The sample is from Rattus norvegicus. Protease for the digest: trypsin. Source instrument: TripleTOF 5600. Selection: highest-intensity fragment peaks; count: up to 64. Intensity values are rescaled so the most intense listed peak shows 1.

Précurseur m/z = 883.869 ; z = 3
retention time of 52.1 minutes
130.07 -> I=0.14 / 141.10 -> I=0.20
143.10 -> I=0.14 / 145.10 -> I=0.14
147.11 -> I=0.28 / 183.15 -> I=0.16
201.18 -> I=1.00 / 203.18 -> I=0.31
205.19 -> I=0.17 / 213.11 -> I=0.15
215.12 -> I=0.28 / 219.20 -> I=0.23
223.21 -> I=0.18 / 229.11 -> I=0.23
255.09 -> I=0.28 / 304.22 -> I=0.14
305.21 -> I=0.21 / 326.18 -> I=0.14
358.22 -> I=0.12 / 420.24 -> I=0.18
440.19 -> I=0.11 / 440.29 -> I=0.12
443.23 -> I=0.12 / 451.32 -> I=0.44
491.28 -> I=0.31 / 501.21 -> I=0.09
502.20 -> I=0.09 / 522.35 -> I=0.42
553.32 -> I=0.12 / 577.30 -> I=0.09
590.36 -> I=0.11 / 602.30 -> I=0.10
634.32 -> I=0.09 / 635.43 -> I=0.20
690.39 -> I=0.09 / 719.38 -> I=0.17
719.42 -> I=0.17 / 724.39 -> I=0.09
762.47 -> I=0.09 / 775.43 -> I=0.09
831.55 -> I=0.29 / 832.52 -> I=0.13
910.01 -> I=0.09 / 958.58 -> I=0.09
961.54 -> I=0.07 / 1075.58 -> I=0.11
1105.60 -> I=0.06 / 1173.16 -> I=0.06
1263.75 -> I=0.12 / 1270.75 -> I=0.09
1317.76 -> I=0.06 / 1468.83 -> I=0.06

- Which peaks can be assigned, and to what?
  - 451.32: y1
- 522.35: y2
- 635.43: y3
- 831.55: y5
- 1270.75: y9
- 491.28: b1
- 719.38: b3
- 910.01: b10^2
- 305.21: cleaved tag

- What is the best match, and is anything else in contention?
  [+304.2054]-WLDLK[+304.2054]DNPLDPVLAK[+304.2054] [0.99]

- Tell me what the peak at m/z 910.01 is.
  For m/z 910.01, the assignment is b10^2: the first 10 residues (WLDLKDNPLD), charge 2+.